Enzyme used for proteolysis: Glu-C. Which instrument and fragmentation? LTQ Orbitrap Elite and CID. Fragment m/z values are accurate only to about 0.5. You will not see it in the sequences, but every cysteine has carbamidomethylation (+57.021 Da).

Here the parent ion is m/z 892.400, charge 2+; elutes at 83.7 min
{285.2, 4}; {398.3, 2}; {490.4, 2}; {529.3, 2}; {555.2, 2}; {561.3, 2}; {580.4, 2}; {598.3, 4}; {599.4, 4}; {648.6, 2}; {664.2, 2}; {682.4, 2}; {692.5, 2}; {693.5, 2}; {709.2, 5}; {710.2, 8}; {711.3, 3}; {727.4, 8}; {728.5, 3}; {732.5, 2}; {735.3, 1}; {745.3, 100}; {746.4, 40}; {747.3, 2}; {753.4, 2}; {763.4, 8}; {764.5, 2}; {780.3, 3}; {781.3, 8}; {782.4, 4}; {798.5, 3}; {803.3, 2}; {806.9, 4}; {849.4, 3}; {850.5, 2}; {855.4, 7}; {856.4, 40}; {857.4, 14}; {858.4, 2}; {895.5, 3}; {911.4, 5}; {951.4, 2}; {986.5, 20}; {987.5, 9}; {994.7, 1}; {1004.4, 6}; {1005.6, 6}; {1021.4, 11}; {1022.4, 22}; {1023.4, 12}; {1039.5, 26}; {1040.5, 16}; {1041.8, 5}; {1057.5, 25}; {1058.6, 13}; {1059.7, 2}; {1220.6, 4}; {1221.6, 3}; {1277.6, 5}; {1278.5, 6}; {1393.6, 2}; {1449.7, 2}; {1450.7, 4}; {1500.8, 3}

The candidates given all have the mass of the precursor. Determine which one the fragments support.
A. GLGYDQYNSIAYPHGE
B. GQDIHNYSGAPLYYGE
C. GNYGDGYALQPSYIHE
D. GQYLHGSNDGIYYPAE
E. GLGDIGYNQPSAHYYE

C, GNYGDGYALQPSYIHE.

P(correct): 0.99
Ion assignments: y6 = 745.3, y7-NH3 = 856.4, y6 iso1 = 746.4, b10 = 1039.5, y9 = 1057.5, b10-NH3 = 1022.4, y8 = 986.5, b10 iso1 = 1040.5, y7-NH3 iso1 = 857.4, y9 iso1 = 1058.6, b10-NH3 iso1 = 1023.4, b10-H2O = 1021.4, y8 iso1 = 987.5, b7-NH3 = 710.2, b8-NH3 = 781.3, y7-H2O = 855.4, y11 = 1277.6, b9 = 911.4, b7-H2O = 709.2, y2 = 285.2, b8-NH3 iso1 = 782.4, y10 = 1220.6, y14++ = 806.9, b7-NH3 iso1 = 711.3, b8-H2O = 780.3, y10 iso1 = 1221.6, y3 = 398.3, y13 = 1449.7, y4 = 561.3